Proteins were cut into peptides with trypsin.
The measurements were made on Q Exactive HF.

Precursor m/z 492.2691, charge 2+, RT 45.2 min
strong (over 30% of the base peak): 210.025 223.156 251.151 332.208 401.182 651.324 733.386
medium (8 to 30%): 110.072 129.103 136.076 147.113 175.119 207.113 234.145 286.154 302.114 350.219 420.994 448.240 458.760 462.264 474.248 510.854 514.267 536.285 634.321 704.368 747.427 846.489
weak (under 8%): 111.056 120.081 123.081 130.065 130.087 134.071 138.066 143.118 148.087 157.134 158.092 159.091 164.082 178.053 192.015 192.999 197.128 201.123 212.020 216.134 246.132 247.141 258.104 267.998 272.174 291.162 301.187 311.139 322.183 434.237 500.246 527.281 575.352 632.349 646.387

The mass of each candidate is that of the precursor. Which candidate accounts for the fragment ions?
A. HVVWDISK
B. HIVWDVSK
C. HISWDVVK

Answer: B

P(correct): 0.99
Assignments: {"b5": 651.32, "y6": 733.39, "a2": 223.16, "internal VWD": 401.18, "b2": 251.15, "b3-H2O": 332.21, "y5": 634.32, "y2": 234.15, "imm H": 110.07, "y4": 448.24, "b3": 350.22, "y1-H2O": 129.10, "y1": 147.11, "internal WD": 302.11, "internal IVWD": 514.27, "internal VW": 286.15, "y2-H2O": 216.13, "y1-NH3": 130.09, "imm W": 159.09, "internal VWDV": 500.25}